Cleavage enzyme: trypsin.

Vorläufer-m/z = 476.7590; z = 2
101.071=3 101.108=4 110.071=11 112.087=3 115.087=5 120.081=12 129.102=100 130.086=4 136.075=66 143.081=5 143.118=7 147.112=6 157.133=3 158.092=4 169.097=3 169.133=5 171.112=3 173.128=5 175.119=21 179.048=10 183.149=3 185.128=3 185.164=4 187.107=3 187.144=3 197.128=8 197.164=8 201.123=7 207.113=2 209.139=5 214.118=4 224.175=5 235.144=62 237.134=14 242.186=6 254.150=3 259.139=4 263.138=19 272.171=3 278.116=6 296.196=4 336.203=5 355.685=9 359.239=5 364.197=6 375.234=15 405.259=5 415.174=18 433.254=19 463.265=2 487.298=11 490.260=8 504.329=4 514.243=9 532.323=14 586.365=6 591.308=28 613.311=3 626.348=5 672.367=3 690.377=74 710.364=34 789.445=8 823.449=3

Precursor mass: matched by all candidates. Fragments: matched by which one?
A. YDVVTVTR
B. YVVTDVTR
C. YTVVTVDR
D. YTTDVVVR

Chosen: B (YVVTDVTR). Match counts for b and y ions: 3 for A, 7 for B, 3 for C and 2 for D.

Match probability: 99%
Explained peaks: y1 175.12, y3 375.23, y4 490.26, y5 591.31, y6 690.38, y7 789.45, b2 263.14, y1-NH3 158.09, y2-NH3 259.14, y6-H2O 672.37, a2 235.14, internal VT-CO 173.13, internal VT 201.12, immonium R-NH3 112.09, immonium Y 136.08